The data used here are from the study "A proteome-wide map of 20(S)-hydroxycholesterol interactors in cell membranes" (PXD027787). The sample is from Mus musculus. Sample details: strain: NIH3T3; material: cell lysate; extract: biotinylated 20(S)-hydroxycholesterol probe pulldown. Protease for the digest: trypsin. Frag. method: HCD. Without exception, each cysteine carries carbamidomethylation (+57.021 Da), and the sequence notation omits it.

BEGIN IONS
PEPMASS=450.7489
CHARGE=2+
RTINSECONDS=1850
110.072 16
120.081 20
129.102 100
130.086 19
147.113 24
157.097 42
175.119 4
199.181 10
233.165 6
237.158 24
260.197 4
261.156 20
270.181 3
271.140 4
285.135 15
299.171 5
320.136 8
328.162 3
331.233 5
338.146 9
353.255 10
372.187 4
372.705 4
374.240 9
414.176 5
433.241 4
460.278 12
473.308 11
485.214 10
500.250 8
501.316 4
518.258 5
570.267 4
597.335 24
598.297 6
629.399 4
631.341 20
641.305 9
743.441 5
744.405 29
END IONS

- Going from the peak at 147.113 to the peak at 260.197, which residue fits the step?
  gap=113.084; residue=leucine or isoleucine (L/I); residue mass=113.084

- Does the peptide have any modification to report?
  Yes, list carbamylation on the N-terminus.

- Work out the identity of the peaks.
  147.11 y1 +K; 260.20 y2 +L; 331.23 y3 +A; 460.28 y4 +E; 597.34 y5 +H; 299.17 y5++; 744.41 y6 +F; 372.71 y6++; 157.10 b1 +[Carbamyl]-I; 570.27 b4 +FHE; 641.31 b5 +A; 130.09 y1-NH3; 129.10 a1; 285.14 int FH; 320.14 int HEA-H2O; 338.15 int HEA; 414.18 int FHE; 485.21 int FHEA; 110.07 immonium H; 120.08 immonium F

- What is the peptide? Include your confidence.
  {"[Carbamyl]-IFHEALK": "90%"}

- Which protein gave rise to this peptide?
  Small ribosomal subunit protein uS7m (Mrps7, Q80X85), residues 144 to 150.

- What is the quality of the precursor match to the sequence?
  The error is -3.6 ppm relative to the theoretical m/z of 450.7505.